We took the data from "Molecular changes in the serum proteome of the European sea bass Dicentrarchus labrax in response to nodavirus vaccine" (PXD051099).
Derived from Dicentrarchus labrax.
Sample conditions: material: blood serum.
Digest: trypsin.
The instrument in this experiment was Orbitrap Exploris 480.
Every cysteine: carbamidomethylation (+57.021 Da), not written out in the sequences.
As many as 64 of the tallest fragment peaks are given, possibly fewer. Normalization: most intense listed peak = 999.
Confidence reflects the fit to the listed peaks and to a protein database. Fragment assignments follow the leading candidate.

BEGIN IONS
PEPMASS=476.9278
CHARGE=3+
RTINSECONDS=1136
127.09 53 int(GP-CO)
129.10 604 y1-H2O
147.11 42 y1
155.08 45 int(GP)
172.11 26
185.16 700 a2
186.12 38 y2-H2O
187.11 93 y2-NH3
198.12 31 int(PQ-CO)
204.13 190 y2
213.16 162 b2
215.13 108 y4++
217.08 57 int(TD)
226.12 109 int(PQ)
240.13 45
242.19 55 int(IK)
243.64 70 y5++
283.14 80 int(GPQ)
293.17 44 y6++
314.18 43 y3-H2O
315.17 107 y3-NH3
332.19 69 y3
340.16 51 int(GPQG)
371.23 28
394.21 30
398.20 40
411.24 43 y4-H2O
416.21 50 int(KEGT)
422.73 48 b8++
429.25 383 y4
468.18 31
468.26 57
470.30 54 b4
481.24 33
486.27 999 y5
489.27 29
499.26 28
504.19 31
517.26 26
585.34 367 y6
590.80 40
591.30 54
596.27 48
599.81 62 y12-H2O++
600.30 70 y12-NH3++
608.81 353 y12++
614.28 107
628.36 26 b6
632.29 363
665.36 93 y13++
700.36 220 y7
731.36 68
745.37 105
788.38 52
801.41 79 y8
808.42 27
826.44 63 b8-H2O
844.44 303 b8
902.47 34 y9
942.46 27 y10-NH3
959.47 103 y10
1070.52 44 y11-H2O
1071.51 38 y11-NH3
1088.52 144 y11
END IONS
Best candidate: VIKEGTTDVGPQGK - confident
Monoisotopic mass: 1427.7620 Da
Precursor error: -0.3 ppm
Explained intensity: 83%
Bonds covered: 13 of 13
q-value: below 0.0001
Source protein: NTR domain-containing protein (A0A8C4F0G1)
Residues: 370-383
Species: Dicentrarchus labrax
Measured neutral mass: 1427.762 Da
Order taken from the database: none